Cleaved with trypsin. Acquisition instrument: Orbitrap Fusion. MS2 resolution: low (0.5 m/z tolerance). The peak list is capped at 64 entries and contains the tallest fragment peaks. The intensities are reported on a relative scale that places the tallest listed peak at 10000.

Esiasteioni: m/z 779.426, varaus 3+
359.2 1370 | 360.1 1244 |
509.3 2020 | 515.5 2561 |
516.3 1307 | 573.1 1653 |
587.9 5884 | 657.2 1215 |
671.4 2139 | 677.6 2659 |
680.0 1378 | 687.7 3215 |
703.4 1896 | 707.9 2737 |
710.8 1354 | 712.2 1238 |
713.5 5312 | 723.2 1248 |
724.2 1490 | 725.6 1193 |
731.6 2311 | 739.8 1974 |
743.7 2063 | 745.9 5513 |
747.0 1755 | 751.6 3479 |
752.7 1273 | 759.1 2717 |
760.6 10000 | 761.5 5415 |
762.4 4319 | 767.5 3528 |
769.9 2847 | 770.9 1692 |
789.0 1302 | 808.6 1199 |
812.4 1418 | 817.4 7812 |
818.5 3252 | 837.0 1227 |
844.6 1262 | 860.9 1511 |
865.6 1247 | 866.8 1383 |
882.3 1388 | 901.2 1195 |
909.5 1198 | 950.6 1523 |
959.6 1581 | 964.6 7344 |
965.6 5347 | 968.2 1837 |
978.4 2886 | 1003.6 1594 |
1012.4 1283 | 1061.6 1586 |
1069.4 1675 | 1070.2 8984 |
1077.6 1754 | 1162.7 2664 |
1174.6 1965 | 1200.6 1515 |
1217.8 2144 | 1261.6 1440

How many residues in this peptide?
Peptide length = 23 residues.

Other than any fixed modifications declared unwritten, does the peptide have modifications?
No modifications to list.

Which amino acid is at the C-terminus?
That is arginine (R).

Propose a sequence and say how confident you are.
TPPQLKPDTPSPIFGGSTGGLLR - 0.99

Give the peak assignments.
760.6 y8 or b14^2+; 817.4 y9; 964.6 y10; 587.9 y12^2+; 745.9 y22^3+; 965.6 y10 isotope; 713.5 y21^3+; 751.6 b14-H2O^2+; 818.5 y9 isotope; 978.4 b9; 1162.7 b11; 515.5 y5; 1174.6 y12; 703.4 y7; 1077.6 y11; 1261.6 y13; 680.0 y14^2+; 789.0 b15^2+; 808.6 b16-H2O^2+